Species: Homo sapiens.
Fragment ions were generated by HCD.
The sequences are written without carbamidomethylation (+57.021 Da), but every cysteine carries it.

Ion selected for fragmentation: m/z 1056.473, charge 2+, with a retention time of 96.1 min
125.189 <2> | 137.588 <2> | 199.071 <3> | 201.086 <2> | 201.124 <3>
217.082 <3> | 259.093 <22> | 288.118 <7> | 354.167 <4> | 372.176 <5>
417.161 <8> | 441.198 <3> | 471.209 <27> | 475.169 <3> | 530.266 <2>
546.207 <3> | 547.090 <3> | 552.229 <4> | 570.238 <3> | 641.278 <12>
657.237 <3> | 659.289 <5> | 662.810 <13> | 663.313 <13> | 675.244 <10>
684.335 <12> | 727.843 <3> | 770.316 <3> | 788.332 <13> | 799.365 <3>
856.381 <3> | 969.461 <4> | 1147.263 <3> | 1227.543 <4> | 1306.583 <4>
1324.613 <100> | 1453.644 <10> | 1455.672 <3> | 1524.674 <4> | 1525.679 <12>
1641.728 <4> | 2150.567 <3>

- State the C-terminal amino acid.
  Glutamate, symbol E.

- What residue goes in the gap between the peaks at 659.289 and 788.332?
  The observed gap, 129.043, agrees with the residue mass of glutamate (E), 129.043.

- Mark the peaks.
  int. SE-H2O 199.071, int. EA 201.086, int. IS 201.124, int. SE 217.082, b2+ 259.093, int. SEA 288.118, b3-H2O+ 354.167, b3+ 372.176, int. SEAE 417.161, b4-H2O+ 441.198, y4+ 471.209, b5-H2O+ 570.238, b6-H2O+ 641.278, b6+ 659.289, y14++ 662.810, y14++ isotope 663.313, y6+ 684.335, b7-H2O+ 770.316, b7+ 788.332, y7+ 799.365, y8+ 856.381, y9+ 969.461, y14+ 1324.613, y15+ 1453.644, y16+ 1524.674, b17+ 1641.728

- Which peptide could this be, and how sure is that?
  1) EEISEAEPGGGSLGDGRPPEE: 99%

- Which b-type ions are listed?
  b2, b3, b6, b7 and b17.